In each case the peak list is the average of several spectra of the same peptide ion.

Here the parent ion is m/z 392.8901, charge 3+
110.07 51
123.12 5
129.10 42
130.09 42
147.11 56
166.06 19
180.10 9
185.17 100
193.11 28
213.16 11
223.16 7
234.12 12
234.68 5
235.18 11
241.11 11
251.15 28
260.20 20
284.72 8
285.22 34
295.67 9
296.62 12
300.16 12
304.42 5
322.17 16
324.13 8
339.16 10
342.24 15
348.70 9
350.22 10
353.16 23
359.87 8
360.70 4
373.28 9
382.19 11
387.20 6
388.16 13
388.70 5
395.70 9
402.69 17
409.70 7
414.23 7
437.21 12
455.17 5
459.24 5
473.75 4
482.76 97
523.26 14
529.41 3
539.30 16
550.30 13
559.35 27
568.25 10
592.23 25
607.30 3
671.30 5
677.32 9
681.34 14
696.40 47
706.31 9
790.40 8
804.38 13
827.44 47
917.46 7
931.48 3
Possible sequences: {"VIHMHGELLK": "99%"}
PTMs: none
Elemental formula: C53H89N15O13S
Bonds covered: 8 of 9
Protein match: NAD-dependent protein deacylase (cobB, P75960)
Taxon: Escherichia coli
Labelled peaks:
110.07 51 imm. H
123.12 5 unassigned
129.10 42 y1-18
130.09 42 y1-17
147.11 56 y1
166.06 19 unassigned
180.10 9 unassigned
185.17 100 a2
193.11 28 unassigned
213.16 11 b2
223.16 7 int(IH-28)
234.12 12 unassigned
234.68 5 unassigned
235.18 11 unassigned
241.11 11 unassigned
251.15 28 int(IH)
260.20 20 y2
284.72 8 unassigned
285.22 34 unassigned
295.67 9 unassigned
296.62 12 unassigned
300.16 12 int(GEL)
304.42 5 unassigned
322.17 16 y8^3+
324.13 8 int(HGE)
339.16 10 unassigned
342.24 15 unassigned
348.70 9 y6^2+
350.22 10 b3
353.16 23 unassigned
359.87 8 y9^3+
360.70 4 unassigned
373.28 9 y3
382.19 11 int(IHM)
387.20 6 unassigned
388.16 13 unassigned
388.70 5 unassigned
395.70 9 unassigned
402.69 17 b7^2+
409.70 7 unassigned
414.23 7 y7^2+
437.21 12 int(HGEL)
455.17 5 int(MHGE)
459.24 5 b8^2+
473.75 4 y8-18^2+
482.76 97 y8^2+
523.26 14 unassigned
529.41 3 unassigned
539.30 16 y9^2+
550.30 13 unassigned
559.35 27 y5
568.25 10 unassigned
592.23 25 unassigned
607.30 3 unassigned
671.30 5 unassigned
677.32 9 unassigned
681.34 14 unassigned
696.40 47 y6
706.31 9 unassigned
790.40 8 unassigned
804.38 13 b7
827.44 47 y7
917.46 7 b8
931.48 3 unassigned

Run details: The sample analysed here came from Escherichia coli. Tandem mass spectra were obtained by HCD.